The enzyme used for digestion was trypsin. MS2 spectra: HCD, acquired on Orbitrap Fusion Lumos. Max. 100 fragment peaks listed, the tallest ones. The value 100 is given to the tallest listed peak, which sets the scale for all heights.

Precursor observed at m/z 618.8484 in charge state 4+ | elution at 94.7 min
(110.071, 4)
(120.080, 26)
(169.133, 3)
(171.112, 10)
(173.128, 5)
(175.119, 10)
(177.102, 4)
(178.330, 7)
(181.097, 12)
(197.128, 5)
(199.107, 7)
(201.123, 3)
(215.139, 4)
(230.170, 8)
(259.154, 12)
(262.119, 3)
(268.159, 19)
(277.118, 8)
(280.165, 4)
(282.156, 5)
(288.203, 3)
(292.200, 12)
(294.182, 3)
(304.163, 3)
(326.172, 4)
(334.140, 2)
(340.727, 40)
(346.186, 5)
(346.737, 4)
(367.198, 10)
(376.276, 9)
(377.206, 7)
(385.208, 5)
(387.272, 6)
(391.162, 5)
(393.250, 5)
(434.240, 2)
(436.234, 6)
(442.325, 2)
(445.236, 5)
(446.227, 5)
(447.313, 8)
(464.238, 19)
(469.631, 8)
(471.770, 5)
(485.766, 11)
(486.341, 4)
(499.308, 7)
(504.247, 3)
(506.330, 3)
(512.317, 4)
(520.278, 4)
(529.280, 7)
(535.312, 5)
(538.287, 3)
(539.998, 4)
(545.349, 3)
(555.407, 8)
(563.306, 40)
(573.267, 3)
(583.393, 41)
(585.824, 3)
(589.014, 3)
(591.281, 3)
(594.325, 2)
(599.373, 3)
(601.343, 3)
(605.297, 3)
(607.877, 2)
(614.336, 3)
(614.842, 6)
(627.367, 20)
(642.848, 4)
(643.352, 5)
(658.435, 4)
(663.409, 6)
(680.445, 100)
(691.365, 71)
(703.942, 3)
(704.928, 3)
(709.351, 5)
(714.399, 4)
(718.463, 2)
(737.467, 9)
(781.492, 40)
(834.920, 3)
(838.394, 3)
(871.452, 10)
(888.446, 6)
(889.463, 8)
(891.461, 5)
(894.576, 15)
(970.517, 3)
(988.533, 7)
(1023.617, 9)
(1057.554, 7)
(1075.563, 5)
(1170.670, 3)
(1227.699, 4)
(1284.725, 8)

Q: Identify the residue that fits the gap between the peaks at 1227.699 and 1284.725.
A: A difference of 57.026 is observed; it matches glycine (G), residue mass 57.021.

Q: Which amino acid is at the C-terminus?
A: Arginine (R)

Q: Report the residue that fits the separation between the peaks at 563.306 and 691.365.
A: The residue matching the gap of 128.059 is glutamine (Q), residue mass 128.059.

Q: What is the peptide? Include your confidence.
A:
* (+229.16)-M(+15.99)SVQPTVSLGGFEITPPVVLR (confidence 0.99)

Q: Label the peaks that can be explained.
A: 120.080 = F immonium, 169.133 = internal PV-CO, 171.112 = internal LG, 173.128 = internal TV-CO, 175.119 = y1, 181.097 = internal PT-H2O, 197.128 = internal PV, 199.107 = internal PT, 201.123 = internal TV, 215.139 = internal IT, 230.170 = whole tag, 262.119 = internal GGF, 277.118 = internal FE, 288.203 = y2, 292.200 = y5(2+), 294.182 = internal PPV, 334.140 = internal GFE, 340.727 = y6(2+), 377.206 = b1, 385.208 = internal PTVS, 387.272 = y3, 391.162 = internal GGFE, 393.250 = internal PPVV, 446.227 = b2-H2O, 464.238 = b2, 486.341 = y4, 499.308 = b3-CH4SO, 506.330 = internal PPVVL, 512.317 = y9(2+), 535.312 = a3, 563.306 = b3, 583.393 = y5, 627.367 = b4-CH4SO, 680.445 = y6, 691.365 = b4, 781.492 = y7, 871.452 = b6-H2O, 889.463 = b6, 894.576 = y8, 970.517 = b7-H2O, 988.533 = b7, 1023.617 = y9, 1057.554 = b8-H2O, 1075.563 = b8, 1227.699 = y11, 1284.725 = y12

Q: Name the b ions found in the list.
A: b1, b2, b3, b4, b6, b7 and b8.

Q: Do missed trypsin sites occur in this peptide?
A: No, none.

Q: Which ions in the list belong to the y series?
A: y1, y2, y3, y4, y5, y6, y7, y8, y9, y11 and y12.

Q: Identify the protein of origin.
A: Nucleophosmin (NPM1, P06748), residues 81 to 101.